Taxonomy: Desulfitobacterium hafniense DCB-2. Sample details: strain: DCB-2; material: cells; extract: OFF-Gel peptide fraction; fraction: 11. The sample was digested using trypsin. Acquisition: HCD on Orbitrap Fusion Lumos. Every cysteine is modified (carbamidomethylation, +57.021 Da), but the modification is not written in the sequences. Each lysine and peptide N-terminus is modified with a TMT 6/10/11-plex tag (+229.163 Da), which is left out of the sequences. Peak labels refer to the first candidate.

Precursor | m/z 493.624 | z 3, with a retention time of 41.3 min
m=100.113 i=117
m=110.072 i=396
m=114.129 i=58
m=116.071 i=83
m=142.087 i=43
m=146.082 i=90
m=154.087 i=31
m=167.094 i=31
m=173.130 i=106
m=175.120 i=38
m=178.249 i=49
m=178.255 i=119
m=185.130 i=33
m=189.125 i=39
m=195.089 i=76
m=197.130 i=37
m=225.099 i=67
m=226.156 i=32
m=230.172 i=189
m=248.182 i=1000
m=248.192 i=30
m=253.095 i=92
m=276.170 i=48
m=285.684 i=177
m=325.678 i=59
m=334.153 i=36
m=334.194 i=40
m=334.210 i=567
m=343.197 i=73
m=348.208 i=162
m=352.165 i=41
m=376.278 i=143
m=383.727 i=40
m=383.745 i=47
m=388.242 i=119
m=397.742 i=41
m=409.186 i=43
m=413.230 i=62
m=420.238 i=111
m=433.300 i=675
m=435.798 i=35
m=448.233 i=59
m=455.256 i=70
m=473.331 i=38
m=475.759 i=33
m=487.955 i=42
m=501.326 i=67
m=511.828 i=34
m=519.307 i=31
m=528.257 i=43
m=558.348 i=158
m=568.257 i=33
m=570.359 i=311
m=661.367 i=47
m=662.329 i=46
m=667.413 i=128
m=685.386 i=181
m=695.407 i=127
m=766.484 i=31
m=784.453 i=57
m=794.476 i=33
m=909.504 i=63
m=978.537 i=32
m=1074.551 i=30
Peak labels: 376.28 = y1 +K | 433.30 = y2 +G | 570.36 = y3 +H | 285.68 = y3^2 | 685.39 = y4 +D | 343.20 = y4^2 | 784.45 = y5 +V | 978.54 = y7 +GH | 388.24 = b2 +GT | 501.33 = b3 +I | 558.35 = b4 +G | 695.41 = b5 +H | 348.21 = b5^2 | 794.48 = b6 +V | 397.74 = b6^2 | 909.50 = b7 +D | 455.26 = b7^2 | 334.19 = y4-H2O^2 | 383.73 = y5-H2O^2 | 473.33 = a3 | 667.41 = a5 | 766.48 = a6 | 167.09 = int GH-CO | 195.09 = int GH | 225.10 = int DH-CO | 253.10 = int DH | 352.17 = int HVD | 409.19 = int GHVD | 110.07 = immonium H | 230.17 = whole tag
Best hit: GTIGHVDHGK
Chance of being right: 0.99
Mods: only the fixed ones
Formula: C59[13C]8H109N17[15N]2O18
Matched intensity: 53%
Bonds covered: 8 of 9
Source protein: Elongation factor Tu (tuf, B8G1W4)
Residues: 16-25
Organism: Desulfitobacterium hafniense
Neutral mass: 1477.850 Da
Order not fixed by the main ion series: G1-T2